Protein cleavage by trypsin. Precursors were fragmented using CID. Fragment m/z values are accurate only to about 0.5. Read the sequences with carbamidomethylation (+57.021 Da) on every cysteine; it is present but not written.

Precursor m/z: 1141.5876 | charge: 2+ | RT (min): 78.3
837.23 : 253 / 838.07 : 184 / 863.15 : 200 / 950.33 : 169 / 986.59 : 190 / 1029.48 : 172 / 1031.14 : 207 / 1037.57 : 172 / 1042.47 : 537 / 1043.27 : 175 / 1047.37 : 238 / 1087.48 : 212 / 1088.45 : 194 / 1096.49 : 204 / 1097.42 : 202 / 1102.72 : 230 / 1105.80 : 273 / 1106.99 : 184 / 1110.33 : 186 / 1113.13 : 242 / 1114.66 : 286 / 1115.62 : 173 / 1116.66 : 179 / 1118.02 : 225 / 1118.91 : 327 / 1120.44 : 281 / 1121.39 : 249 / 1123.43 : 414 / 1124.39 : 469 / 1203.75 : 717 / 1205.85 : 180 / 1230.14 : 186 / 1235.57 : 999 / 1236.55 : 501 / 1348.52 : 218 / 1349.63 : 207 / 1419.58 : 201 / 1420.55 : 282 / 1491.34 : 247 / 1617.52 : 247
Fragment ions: 837.23 y8, 950.33 y9 +L, 1120.44 y11 +GI, 1235.57 y12 +N(+0.98), 1348.52 y13 +I, 1419.58 y14 +A, 863.15 b9, 1047.37 b11 +AI, 1121.39 y11 isotope, 1236.55 y12 isotope, 1349.63 y13 isotope
Peptide candidates:
* ALSEGGNYAAIN(+0.98)GILGTANSLFK, 75%